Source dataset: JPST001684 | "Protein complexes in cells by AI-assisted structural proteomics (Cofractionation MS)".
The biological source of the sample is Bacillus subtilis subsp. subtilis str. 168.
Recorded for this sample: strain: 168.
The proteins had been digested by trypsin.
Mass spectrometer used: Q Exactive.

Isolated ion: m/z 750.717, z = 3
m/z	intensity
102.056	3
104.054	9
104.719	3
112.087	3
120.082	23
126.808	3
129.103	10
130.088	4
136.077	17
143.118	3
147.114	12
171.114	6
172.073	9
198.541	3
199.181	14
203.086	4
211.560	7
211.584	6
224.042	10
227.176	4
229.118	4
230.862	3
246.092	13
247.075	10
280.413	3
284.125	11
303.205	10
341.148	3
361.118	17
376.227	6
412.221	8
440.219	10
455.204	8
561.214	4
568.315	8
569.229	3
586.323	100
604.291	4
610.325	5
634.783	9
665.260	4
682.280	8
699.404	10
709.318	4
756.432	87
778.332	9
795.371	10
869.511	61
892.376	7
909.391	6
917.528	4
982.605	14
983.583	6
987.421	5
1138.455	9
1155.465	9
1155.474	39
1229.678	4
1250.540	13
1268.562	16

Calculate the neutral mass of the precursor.
2249.129 Da, calculated as (m/z − 1.00728) × 3.

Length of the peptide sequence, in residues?
Peptide length = 21 residues.

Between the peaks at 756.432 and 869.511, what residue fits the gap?
The peaks are 113.079 apart, matching leucine or isoleucine (L/I) with residue mass 113.084.

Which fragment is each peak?
586.323,y6
756.432,y8
869.511,y9
361.118,int(NMD)
1268.562,b11
199.181,int(LI-CO)
982.605,y10
1250.540,b11-H2O
246.092,int(MN)
147.114,y1
284.125,int(PGE)
440.219,int(PGEGV)
129.103,y1-H2O
247.075,int(MD)
303.205,y3
699.404,y7
795.371,b7
1155.465,b10
634.783,b11^2
778.332,b7-NH3
104.054,M immonium
1138.455,b10-NH3
568.315,y6-H2O
455.204,b8^2
682.280,b6
892.376,b8-NH3
171.114,int(IG)
909.391,b8
229.118,int(DL)
665.260,b6-NH3
227.176,int(LI)
130.088,y1-NH3
341.148,int(PGEG)
569.229,b10-H2O^2
143.118,int(IG-CO)
102.056,E immonium

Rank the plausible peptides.
QHGMNNINMDLIIGLPGEGVK [almost certain, 99%]

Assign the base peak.
The peak at m/z 586.323 belongs to y6, i.e. the last 6 residues (PGEGVK), charge 1+.

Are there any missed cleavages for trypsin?
None.

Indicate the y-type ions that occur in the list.
y1, y3, y6, y7, y8, y9 and y10.